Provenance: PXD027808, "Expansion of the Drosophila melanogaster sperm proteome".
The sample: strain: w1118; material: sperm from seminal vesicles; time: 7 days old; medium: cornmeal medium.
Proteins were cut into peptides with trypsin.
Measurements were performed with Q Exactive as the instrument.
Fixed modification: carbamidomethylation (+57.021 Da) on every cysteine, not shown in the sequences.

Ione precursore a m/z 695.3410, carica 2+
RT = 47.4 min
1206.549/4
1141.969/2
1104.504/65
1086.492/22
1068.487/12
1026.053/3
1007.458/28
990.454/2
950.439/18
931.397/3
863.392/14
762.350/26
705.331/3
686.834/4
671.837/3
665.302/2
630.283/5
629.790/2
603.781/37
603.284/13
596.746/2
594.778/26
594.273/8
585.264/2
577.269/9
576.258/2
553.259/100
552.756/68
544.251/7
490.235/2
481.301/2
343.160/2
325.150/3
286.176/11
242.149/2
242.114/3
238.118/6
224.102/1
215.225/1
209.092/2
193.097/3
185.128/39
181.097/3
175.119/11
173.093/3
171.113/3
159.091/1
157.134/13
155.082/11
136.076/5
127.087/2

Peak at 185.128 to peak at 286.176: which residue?
Gap 101.048: threonine (T), residue mass 101.048.

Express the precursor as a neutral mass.
1388.667 Da = 2 × (m/z − 1.00728).

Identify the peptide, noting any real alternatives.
{"LATPGSTGQSWER": 0.99}

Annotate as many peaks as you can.
internal-PG-CO: 127.087
internal-PG: 155.082
a2: 157.134
Imm-W: 159.091
internal-AT: 173.093
y1: 175.119
b2: 185.128
internal-PGS-H2O: 224.102
internal-PGS: 242.114
b3: 286.176
internal-TPGS: 343.160
y3: 490.235
y10^2: 552.756
y4: 577.269
y11-H2O^2: 594.273
y11^2: 603.284
y12-H2O^2: 629.790
y12-NH3^2: 630.283
precursor-NH3^2: 686.834
y5: 705.331
y6: 762.350
y7: 863.392
y8: 950.439
y9: 1007.458
y10-H2O: 1086.492
y10: 1104.504

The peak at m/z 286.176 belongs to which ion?
Peak at m/z 286.176, assigned b3: the first 3 residues (LAT), charge 1+.

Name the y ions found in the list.
y1, y3, y4, y5, y6, y7, y8, y9, y10 and y11.

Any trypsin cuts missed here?
No.